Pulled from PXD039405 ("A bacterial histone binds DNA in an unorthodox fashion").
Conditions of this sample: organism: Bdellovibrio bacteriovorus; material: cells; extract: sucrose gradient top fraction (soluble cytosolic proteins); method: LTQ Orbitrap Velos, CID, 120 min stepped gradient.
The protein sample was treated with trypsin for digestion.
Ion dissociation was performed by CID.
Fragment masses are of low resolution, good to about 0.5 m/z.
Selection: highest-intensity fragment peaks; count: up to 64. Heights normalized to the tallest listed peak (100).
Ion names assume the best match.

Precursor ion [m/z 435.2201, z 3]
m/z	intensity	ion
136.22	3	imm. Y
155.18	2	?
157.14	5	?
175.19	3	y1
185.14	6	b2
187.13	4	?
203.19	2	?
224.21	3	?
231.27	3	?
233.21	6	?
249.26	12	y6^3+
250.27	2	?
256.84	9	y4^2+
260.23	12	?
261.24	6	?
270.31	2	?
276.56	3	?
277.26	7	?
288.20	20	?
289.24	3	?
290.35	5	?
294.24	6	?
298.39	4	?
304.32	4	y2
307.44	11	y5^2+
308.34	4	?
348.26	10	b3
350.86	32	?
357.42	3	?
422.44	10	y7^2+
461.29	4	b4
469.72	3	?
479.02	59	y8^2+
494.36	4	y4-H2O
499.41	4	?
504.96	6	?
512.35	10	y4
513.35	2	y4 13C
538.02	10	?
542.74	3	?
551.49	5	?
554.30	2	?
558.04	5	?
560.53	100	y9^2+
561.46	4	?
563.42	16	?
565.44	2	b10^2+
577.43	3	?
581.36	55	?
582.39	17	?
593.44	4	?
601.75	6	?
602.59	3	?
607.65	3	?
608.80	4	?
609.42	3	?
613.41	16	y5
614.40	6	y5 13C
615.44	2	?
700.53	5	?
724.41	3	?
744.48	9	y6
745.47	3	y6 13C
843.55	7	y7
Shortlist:
1) SPYIVMTHAER - 99%
Modifications: none
Elemental formula: C57H90N16O17S
Intensity explained: 49%
Backbone bonds with an ion: 8 of 10
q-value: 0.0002
Protein: Thiamine pyrimidine synthase (B9G79_09005, A0A1Z3N893)
Protein positions: 107-117
Order not fixed by the main ion series: S1-P2, H8-A9